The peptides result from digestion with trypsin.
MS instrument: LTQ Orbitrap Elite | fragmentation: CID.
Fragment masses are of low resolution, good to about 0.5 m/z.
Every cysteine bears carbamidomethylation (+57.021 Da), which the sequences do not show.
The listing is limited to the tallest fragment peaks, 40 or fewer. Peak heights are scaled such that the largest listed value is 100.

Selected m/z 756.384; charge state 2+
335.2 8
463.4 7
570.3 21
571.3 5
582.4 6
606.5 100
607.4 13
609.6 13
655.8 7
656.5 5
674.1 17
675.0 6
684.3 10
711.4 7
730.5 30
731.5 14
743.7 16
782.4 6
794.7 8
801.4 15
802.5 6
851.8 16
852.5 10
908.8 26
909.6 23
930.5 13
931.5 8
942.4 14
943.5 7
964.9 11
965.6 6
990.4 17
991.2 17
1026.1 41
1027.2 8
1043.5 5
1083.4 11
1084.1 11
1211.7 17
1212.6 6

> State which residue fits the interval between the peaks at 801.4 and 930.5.
Gap 129.1: glutamate (E), residue mass 129.0.

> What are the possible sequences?
SNVPALEACPQK[Acetyl]R, probability 0.99

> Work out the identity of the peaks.
570.3 y4; 571.3 y4 M+1; 582.4 b6; 606.5 y10(2+); 655.8 y11(2+); 711.4 b7; 730.5 y5; 731.5 y5 M+1; 782.4 b8; 801.4 y6; 802.5 y6 M+1; 930.5 y7; 931.5 y7 M+1; 942.4 b9; 943.5 b9 M+1; 1043.5 y8; 1211.7 y10; 1212.6 y10 M+1

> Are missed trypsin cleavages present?
None.

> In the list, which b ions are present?
b6, b7, b8 and b9.